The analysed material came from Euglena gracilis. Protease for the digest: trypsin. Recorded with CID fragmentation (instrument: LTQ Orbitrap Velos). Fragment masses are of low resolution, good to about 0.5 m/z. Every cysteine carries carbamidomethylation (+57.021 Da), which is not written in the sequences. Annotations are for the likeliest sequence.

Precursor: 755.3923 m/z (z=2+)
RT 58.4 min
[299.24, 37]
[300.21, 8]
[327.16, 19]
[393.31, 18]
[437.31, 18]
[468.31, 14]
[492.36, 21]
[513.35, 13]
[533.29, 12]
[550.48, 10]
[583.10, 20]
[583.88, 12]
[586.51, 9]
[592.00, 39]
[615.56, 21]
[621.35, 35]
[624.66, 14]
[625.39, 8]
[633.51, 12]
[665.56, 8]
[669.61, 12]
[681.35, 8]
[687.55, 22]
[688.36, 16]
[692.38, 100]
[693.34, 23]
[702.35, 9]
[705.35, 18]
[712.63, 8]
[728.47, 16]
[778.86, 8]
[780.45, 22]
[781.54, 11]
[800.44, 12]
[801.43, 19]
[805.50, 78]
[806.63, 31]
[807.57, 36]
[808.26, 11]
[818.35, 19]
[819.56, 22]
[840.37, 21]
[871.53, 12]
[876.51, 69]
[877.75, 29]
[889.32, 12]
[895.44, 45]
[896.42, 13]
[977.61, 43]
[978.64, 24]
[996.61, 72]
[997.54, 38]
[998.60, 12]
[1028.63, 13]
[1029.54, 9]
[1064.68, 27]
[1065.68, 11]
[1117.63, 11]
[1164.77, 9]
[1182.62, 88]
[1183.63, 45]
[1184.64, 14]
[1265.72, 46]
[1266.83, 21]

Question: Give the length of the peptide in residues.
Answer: Peptide length = 14 residues.

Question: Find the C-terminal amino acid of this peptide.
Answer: Arginine, R.

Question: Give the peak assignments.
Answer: [(393.31, "y3"), (492.36, "y4"), (533.29, "b5"), (621.35, "y5"), (633.51, "y12 2+"), (692.38, "y6"), (693.34, "y6 isotope"), (705.35, "b7"), (800.44, "b8-H2O"), (801.43, "b8-NH3"), (805.50, "y7"), (806.63, "y7 isotope"), (818.35, "b8"), (871.53, "b9-H2O"), (876.51, "y8"), (977.61, "y9"), (978.64, "y9 isotope"), (1064.68, "y10"), (1065.68, "y10 isotope"), (1117.63, "b11"), (1265.72, "y12"), (1266.83, "y12 isotope")]

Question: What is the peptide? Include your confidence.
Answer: {"MISNSTAIAEVFAR": "99%"}

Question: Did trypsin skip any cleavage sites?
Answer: Zero missed sites.

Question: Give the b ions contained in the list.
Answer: b5, b7, b8 and b11.

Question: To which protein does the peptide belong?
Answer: Tubulin alpha chain (TUBA, P33625), residues 377 to 390; the same sequence is also encoded elsewhere (other genes: 1).

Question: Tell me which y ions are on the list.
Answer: y3, y4, y5, y6, y7, y8, y9, y10 and y12.